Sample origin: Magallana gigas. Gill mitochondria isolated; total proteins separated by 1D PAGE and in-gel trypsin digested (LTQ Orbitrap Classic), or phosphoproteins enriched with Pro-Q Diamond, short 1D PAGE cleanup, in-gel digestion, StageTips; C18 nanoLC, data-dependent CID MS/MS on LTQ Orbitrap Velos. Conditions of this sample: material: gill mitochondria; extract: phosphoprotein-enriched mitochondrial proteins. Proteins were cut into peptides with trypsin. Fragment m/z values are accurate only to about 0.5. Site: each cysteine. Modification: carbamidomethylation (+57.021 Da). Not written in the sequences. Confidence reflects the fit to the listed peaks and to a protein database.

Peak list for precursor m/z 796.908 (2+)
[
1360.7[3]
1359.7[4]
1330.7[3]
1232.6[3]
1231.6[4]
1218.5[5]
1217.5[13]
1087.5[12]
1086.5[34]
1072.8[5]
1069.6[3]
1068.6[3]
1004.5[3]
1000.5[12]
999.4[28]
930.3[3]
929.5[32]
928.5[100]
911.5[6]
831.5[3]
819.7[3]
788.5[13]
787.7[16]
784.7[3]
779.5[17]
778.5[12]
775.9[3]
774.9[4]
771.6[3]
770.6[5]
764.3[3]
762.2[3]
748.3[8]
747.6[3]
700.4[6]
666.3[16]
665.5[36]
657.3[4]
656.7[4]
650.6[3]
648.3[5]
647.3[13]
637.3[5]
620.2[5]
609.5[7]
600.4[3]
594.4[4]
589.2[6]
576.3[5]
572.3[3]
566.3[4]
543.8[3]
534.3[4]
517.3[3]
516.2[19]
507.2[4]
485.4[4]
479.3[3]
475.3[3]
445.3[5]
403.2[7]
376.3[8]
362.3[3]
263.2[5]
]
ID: VYLMSAPNQNLQSK
Reliability: very high
Mods: none; Chemical formula: C69H113N19O22S; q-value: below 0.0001; Observed mass: 1591.801 Da; Residues whose order the peaks leave open: V1-Y2, N8-Q9, S13-K14
Ions assigned: 362.3 -> y(3), 475.3 -> y(4), 589.2 -> y(5), 831.5 -> y(7), 928.5 -> y(8), 999.4 -> y(9), 1086.5 -> y(10), 543.8 -> y(10) 2+, 1217.5 -> y(11), 1330.7 -> y(12), 263.2 -> b(2), 376.3 -> b(3), 507.2 -> b(4), 594.4 -> b(5), 665.5 -> b(6), 762.2 -> b(7), 1004.5 -> b(9), 1231.6 -> b(11), 1359.7 -> b(12), 572.3 -> y(5)-NH3, 911.5 -> y(8)-NH3, 576.3 -> b(5)-H2O, 647.3 -> b(6)-H2O, 479.3 -> a(4), 566.3 -> a(5), 637.3 -> a(6), 787.7 -> p-H2O 2+, 648.3 -> b(6)-H2O M+1, 666.3 -> b(6) M+1, 929.5 -> y(8) M+1, 1000.5 -> y(9) M+1, 1087.5 -> y(10) M+1, 1218.5 -> y(11) M+1, 1232.6 -> b(11) M+1, 1360.7 -> b(12) M+1